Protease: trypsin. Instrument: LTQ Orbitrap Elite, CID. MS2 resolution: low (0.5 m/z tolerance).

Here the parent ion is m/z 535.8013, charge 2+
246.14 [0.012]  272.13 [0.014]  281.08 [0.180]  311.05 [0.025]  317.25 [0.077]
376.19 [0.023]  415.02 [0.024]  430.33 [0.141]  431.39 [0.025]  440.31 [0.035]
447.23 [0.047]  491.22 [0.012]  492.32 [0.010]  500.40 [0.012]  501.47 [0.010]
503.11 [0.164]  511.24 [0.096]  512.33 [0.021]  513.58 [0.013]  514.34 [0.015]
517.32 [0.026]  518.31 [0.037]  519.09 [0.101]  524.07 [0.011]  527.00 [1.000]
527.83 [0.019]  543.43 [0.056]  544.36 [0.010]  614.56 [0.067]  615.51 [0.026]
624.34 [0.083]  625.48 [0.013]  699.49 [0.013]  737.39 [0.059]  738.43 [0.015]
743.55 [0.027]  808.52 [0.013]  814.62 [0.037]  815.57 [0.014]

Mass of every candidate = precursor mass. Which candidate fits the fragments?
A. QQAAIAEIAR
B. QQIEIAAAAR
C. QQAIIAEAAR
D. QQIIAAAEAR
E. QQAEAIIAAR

Candidate E: QQAEAIIAAR.

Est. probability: 99%
Assigned peaks: y3 = 317.25, y4 = 430.33, y5 = 543.43, y6 = 614.56, y7 = 743.55, y8 = 814.62, b3-NH3 = 311.05, b4-NH3 = 440.31, b5-NH3 = 511.24, b6-NH3 = 624.34, b7-NH3 = 737.39, p-H2O^2 = 527.00, y4 13C = 431.39, b5-NH3 13C = 512.33, y5 13C = 544.36, y6 13C = 615.51, b6-NH3 13C = 625.48, b7-NH3 13C = 738.43, y8 13C = 815.57